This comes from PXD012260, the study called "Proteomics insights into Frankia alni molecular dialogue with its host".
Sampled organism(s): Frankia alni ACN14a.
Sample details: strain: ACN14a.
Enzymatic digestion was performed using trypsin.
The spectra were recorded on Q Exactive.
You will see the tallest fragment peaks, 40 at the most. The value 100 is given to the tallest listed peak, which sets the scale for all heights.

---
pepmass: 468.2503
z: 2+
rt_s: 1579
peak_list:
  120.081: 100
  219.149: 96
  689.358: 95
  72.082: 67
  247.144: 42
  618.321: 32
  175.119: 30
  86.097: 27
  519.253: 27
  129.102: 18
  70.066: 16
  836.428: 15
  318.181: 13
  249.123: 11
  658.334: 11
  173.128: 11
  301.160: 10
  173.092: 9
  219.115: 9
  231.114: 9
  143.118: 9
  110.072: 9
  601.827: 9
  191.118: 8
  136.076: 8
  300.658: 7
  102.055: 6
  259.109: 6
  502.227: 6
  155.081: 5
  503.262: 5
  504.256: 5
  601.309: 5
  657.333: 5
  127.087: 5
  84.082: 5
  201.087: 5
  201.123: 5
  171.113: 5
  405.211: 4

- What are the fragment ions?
  imm. F 120.081 | a2 219.149 | y6 689.358 | imm. V 72.082 | b2 247.144 | y5 618.321 | y1 175.119 | y4 519.253 | y7 836.428 | b3 318.181 | int. FA 219.115 | int. AV-CO 143.118 | int. FA-CO 191.118 | y5-H2O++ 300.658 | imm. E 102.055 | y4-NH3 502.227 | int. AV 171.113 | y3 405.211

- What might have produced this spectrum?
  VFAVNTER 99%

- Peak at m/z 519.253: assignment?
  The peak at m/z 519.253 belongs to y4, i.e. the last 4 residues (NTER), charge 1+.

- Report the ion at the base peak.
  m/z 120.081 is assigned as imm. F, that is, the immonium ion of phenylalanine.

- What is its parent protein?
  Glutamate synthase, small subunit, nucleotide-binding, 4Fe-4S protein (gltD, Q0RFY4), residues 360 to 367.

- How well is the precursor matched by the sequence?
  The computed m/z is 468.2509; the error is therefore -1.3 ppm.